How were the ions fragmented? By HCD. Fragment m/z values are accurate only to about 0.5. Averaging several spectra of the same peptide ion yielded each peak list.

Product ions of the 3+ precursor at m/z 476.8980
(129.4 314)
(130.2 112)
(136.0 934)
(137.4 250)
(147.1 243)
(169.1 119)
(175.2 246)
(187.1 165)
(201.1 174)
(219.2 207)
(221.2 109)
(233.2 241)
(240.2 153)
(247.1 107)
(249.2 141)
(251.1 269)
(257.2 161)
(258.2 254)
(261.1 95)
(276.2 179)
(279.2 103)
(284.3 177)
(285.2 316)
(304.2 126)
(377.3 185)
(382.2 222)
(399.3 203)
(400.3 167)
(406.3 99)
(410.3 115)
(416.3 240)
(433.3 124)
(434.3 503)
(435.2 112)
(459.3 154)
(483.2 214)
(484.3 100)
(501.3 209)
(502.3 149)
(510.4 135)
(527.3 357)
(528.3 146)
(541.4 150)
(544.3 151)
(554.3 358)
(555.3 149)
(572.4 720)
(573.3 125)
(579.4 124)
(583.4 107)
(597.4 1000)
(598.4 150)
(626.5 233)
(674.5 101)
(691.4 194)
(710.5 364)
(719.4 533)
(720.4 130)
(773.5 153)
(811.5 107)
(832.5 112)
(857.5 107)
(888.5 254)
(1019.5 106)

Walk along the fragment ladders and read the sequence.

Charge 3+ and m/z 476.8980 put the neutral mass of the precursor at 1427.672 Da.

y series, C-terminal residue first, counted from water plus a proton (19.018):
y1 147.1: +128.1 = K/Q
y2 276.2: +129.1 = E
y3 377.3: +101.1 = T
y4 434.3: +57.0 = G
y5 597.4: +163.1 = Y
y6 710.5: +113.1 = L/I
y7 857.5: +147.0 = F
Mass difference, last y ion to MH+: 571.2 = unidentified residues

Reading from the N-terminal end, the b series starts at a proton (1.007):
b2 285.2: +284.2 = a gap that could be F + H, or H + M(+15.99), or K/Q + R
b4 501.3: +216.1 = a gap that could be C + L/I, or D + T, or E + S
b5 572.4: +71.1 = A
b6 719.4: +147.0 = F
b7 832.5: +113.1 = L/I

From these steps alone: [284.2 Da][216.1 Da]AFLYGTE(K/Q). Leu and Ile weigh the same, so both are written L.

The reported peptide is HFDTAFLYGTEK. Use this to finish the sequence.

- HF: calculated 284.127, observed 284.2
- DT: calculated 216.075, observed 216.1
Its calculated mass is 1427.672 Da, and the precursor gives 1427.672.

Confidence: 99%
Explained peaks: 136.0 is imm(Y) | 147.1 is y1 | 257.2 is a2 | 276.2 is y2 | 285.2 is b2 | 377.3 is y3 | 382.2 is b3-H2O | 416.3 is y4-H2O | 434.3 is y4 | 435.2 is y4 M+1 | 483.2 is b4-H2O | 501.3 is b4 | 544.3 is a5 | 554.3 is b5-H2O | 555.3 is b5-H2O M+1 | 572.4 is b5 | 573.3 is b5 M+1 | 579.4 is y5-H2O | 597.4 is y5 | 598.4 is y5 M+1 | 710.5 is y6 | 719.4 is b6 | 720.4 is b6 M+1 | 832.5 is b7 | 857.5 is y7